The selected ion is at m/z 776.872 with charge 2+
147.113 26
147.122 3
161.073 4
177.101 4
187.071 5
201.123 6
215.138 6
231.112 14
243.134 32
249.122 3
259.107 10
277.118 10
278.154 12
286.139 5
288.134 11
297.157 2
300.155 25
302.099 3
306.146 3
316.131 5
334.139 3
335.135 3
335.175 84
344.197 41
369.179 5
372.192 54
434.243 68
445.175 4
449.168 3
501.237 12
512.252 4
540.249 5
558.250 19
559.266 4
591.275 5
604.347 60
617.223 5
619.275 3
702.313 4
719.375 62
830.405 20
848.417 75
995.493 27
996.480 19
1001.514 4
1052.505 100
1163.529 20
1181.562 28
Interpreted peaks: 147.113 is y1, 278.154 is y2, 335.175 is y3, 434.243 is y4, 604.347 is y6, 719.375 is y7, 848.417 is y8, 995.493 is y9, 1052.505 is y10, 591.275 is y11 2+, 259.107 is b2, 372.192 is b3, 501.237 is b4, 558.250 is b5, 830.405 is y8-H2O, 1163.529 is y11-H2O, 540.249 is b5-H2O, 231.112 is a2, 344.197 is a3, 187.071 is int. EG, 215.138 is int. IE-CO, 243.134 is int. IE, 249.122 is int. FE-CO, 277.118 is int. FE, 286.139 is int. DGI, 300.155 is int. IEG, 302.099 is int. EDG, 316.131 is int. EGF-H2O, 334.139 is int. EGF, 449.168 is int. GFED
Putative peptide: [Gln->pyro-Glu]-QFIEGFEDGIVGMK, probability 0.99
Mods: cyclisation to pyroglutamate on the N-terminus
Calculated mass: 1551.7279 Da
Bond coverage: 11 of 13
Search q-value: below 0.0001
From protein: Trigger factor (tig, Q6MH01)
Protein positions: 195-208
Organism: Bdellovibrio bacteriovorus
Neutral mass: 1551.729 Da

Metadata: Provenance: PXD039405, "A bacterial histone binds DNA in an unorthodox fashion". Conditions of this sample: organism: Bdellovibrio bacteriovorus; material: cells; extract: whole cell extract; method: Q Exactive, HCD, 120 min gradient. The peptides come from proteins digested with trypsin. Dissociation method: HCD.